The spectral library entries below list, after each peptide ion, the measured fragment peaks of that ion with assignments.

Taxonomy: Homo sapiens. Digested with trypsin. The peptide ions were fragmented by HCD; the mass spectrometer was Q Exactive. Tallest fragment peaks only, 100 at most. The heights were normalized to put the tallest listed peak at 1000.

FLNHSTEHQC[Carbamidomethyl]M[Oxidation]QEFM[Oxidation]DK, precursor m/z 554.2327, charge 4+
120.081 Th, 1000 = immonium F
556.242 Th, 288 = y_4
233.165 Th, 259 = a_2
129.102 Th, 217 = y_1-H2O
492.244 Th, 174 = y_4-CH4SO
110.071 Th, 165 = immonium H
627.768 Th, 152 = b_10++
147.113 Th, 116 = y_1
262.139 Th, 114 = y_2
409.175 Th, 107 = y_3
101.071 Th, 101 = immonium Q
685.286 Th, 100 = y_5
729.401 Th, 90
547.757 Th, 88 = b_9++
582.265 Th, 83 = b_5-NH3
252.109 Th, 82 = int NH
701.283 Th, 80 = b_11++
102.055 Th, 78 = immonium E
452.537 Th, 75
452.204 Th, 74
796.315 Th, 74 = y_6-NH3
409.517 Th, 66
130.086 Th, 65 = y_1-NH3
613.772 Th, 64
709.798 Th, 63
248.114 Th, 60
621.290 Th, 59 = y_5-CH4SO
732.319 Th, 57
261.160 Th, 54 = b_2
619.242 Th, 49
655.781 Th, 49
235.083 Th, 47
345.176 Th, 45 = y_3-CH4SO
624.914 Th, 45
667.277 Th, 44 = y_5-H2O
831.369 Th, 43
133.043 Th, 43 = immonium C(cam)
175.119 Th, 40
765.815 Th, 39 = b_12++ M+1
288.203 Th, 39
388.512 Th, 37
603.280 Th, 36
966.445 Th, 35 = b_8
103.055 Th, 34
813.347 Th, 34 = y_6
765.315 Th, 33 = b_12++
307.144 Th, 33
819.831 Th, 32
404.178 Th, 31
829.383 Th, 31 = b_7
295.111 Th, 30 = int FM[Oxidation]
669.289 Th, 30
418.849 Th, 29 = b_10+++
226.118 Th, 29
540.240 Th, 29
365.194 Th, 29 = int LNH
618.913 Th, 28
417.677 Th, 28
635.236 Th, 26
241.082 Th, 26
778.309 Th, 26
583.251 Th, 26
630.925 Th, 26
483.696 Th, 25
426.156 Th, 25 = int HQC[Carbamidomethyl]
214.086 Th, 25
646.251 Th, 24
811.818 Th, 24
662.611 Th, 24
129.066 Th, 24
474.722 Th, 24 = b_8-H2O++
497.694 Th, 24
677.802 Th, 23
302.142 Th, 23
512.261 Th, 23 = b_4
242.637 Th, 23
852.334 Th, 23
843.325 Th, 23
408.146 Th, 23
536.240 Th, 22
303.869 Th, 22
483.727 Th, 22 = b_8++
437.527 Th, 22
677.938 Th, 22
231.113 Th, 22
136.076 Th, 21
718.350 Th, 21
244.130 Th, 21 = y_2-H2O
575.223 Th, 21
469.728 Th, 21
426.207 Th, 21
683.943 Th, 21
278.625 Th, 21 = y_4++
474.220 Th, 21
526.553 Th, 20
228.134 Th, 20 = int LN
484.266 Th, 20 = a_4
1094.505 Th, 20 = b_9
640.578 Th, 19
623.782 Th, 19
Match probability: 0.99

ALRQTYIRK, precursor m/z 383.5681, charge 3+
416.297 Th, 1000 = y_3
136.075 Th, 943 = immonium Y
539.329 Th, 923 = y_8++
482.787 Th, 699 = y_7++
475.282 Th, 605
579.360 Th, 600 = y_4
157.133 Th, 548 = a_2
418.740 Th, 487
288.203 Th, 480
530.816 Th, 411 = y_8-NH3++
570.335 Th, 369 = b_5
175.119 Th, 356
129.102 Th, 351 = y_1-H2O
474.274 Th, 301 = y_7-NH3++
451.266 Th, 244
303.213 Th, 242 = y_2
253.166 Th, 217
341.229 Th, 215 = b_3
469.287 Th, 196 = b_4
460.276 Th, 187
466.769 Th, 170
552.321 Th, 170 = b_5-H2O
417.750 Th, 161
680.411 Th, 157 = y_5
130.086 Th, 155 = y_1-NH3
271.674 Th, 155
542.340 Th, 154 = a_5
147.113 Th, 144 = y_1
410.226 Th, 139
270.192 Th, 138 = int LR
110.071 Th, 131
510.801 Th, 129
100.076 Th, 124
415.277 Th, 115
286.187 Th, 114 = y_2-NH3
157.108 Th, 105
112.087 Th, 103 = immonium R-NH3
465.268 Th, 101
526.310 Th, 101
185.128 Th, 95 = b_2
115.087 Th, 92
667.313 Th, 92
530.324 Th, 91 = y_8-H2O++
353.206 Th, 90
466.279 Th, 89
377.564 Th, 86 = p-H2O+++
808.465 Th, 82 = y_6
221.150 Th, 80
120.081 Th, 79
398.251 Th, 79 = int LRQ
101.071 Th, 78 = immonium Q
263.160 Th, 77
371.888 Th, 73
409.735 Th, 72
344.201 Th, 72
399.271 Th, 70 = y_3-NH3
465.764 Th, 69
302.193 Th, 68
473.783 Th, 66 = y_7-H2O++
553.309 Th, 65 = b_5-NH3
290.184 Th, 64 = y_4++
441.293 Th, 63 = a_4
370.255 Th, 63
733.398 Th, 62 = b_6
358.220 Th, 62
276.666 Th, 61 = b_5-H2O++
249.160 Th, 61
791.440 Th, 61 = y_6-NH3
471.302 Th, 59
689.373 Th, 57
522.307 Th, 56
237.123 Th, 54
358.256 Th, 53
368.204 Th, 52
517.302 Th, 52
344.692 Th, 51
481.288 Th, 50
158.092 Th, 50
257.172 Th, 49
521.811 Th, 49
335.686 Th, 48
562.334 Th, 48 = y_4-NH3
115.050 Th, 46
341.194 Th, 46
662.362 Th, 46
143.118 Th, 45
705.401 Th, 44 = a_6
501.795 Th, 42 = b_8++
208.652 Th, 41 = y_3++
102.055 Th, 41
426.282 Th, 40
509.324 Th, 40
209.103 Th, 38
359.888 Th, 38 = y_8+++
119.049 Th, 38
502.288 Th, 38
508.788 Th, 38
454.277 Th, 37
775.447 Th, 36
509.278 Th, 36
Match probability: 0.99